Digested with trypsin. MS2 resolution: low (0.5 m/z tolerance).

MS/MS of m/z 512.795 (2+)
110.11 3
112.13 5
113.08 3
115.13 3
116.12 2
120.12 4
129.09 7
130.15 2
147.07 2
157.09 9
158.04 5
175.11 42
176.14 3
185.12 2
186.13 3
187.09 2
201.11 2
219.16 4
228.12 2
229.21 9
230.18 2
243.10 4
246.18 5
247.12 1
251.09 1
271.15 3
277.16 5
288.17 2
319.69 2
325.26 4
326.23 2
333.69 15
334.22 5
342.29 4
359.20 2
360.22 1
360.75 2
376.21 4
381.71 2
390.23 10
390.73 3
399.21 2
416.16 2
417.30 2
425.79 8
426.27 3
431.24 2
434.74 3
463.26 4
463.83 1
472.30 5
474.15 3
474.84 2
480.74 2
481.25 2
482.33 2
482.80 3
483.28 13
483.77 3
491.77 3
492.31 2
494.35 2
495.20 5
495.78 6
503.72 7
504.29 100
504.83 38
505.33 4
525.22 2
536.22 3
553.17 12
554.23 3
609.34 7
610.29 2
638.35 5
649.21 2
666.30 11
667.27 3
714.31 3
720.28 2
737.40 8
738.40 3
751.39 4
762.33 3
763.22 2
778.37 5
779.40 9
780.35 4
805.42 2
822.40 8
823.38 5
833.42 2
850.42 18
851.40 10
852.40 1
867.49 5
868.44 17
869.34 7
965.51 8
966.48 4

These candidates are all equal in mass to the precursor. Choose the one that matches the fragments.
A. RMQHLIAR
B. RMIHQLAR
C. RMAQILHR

Candidate A.

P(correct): 99%
Interpreted peaks: 110.11 (H immonium), 129.09 (a1), 157.09 (y1-H2O), 175.11 (y1), 246.18 (y2), 271.15 (b2-NH3), 333.69 (b5++), 359.20 (y3), 390.23 (b6++), 416.16 (b3), 472.30 (y4), 536.22 (b4-NH3), 553.17 (b4), 554.23 (b4 isotope), 609.34 (y5), 610.29 (y5 isotope), 638.35 (a5), 649.21 (b5-NH3), 666.30 (b5), 667.27 (b5 isotope), 737.40 (y6), 738.40 (y6 isotope), 751.39 (a6), 762.33 (b6-NH3), 763.22 (b6-NH3 isotope), 779.40 (b6), 780.35 (b6 isotope), 822.40 (a7), 833.42 (b7-NH3), 850.42 (b7), 868.44 (y7), 869.34 (y7 isotope)